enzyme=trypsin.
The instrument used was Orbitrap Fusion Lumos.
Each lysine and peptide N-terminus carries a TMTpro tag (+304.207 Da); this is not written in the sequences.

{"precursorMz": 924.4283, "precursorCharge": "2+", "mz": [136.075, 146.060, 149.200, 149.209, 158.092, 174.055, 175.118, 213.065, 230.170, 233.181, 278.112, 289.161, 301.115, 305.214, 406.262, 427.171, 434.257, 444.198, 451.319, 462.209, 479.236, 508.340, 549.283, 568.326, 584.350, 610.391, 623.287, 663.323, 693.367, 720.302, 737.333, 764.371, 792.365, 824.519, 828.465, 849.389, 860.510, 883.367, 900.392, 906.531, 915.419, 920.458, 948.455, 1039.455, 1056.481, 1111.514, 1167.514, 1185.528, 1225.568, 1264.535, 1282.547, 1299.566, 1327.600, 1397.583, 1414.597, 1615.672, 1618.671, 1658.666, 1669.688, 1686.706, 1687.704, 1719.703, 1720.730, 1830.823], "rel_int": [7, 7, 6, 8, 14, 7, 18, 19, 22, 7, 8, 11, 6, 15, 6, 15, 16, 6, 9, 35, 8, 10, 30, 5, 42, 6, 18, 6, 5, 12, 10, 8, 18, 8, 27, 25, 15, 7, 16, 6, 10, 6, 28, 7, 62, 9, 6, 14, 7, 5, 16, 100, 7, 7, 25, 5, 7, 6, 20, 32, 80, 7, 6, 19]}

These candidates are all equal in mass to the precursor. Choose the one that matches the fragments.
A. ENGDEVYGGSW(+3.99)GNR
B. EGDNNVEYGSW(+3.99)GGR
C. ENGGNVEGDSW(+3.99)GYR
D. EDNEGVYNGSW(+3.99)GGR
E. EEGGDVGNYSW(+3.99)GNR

Pick D, EDNEGVYNGSW(+3.99)GGR. Matched b and y ions per candidate: 11 for A, 7 for B, 3 for C, 18 for D and 10 for E.

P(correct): 0.90
Peaks accounted for: 136.08 = imm Y; 158.09 = y1-NH3; 175.12 = y1; 278.11 = int YN; 289.16 = y3; 301.12 = int NEG; 305.21 = cleaved tag; 406.26 = a1; 434.26 = b1; 462.21 = y4-NH3; 479.24 = y4; 549.28 = b2; 623.29 = y6; 663.32 = b3; 720.30 = y7-NH3; 737.33 = y7; 764.37 = a4; 792.37 = b4; 849.39 = b5; 883.37 = y8-NH3; 900.39 = y8; 915.42 = precursor-H2O^2+; 920.46 = a6; 948.46 = b6; 1039.46 = y10-NH3; 1056.48 = y10; 1111.51 = b7; 1167.51 = y11-H2O; 1185.53 = y11; 1225.57 = b8; 1282.55 = y12-NH3; 1299.57 = y12; 1414.60 = y13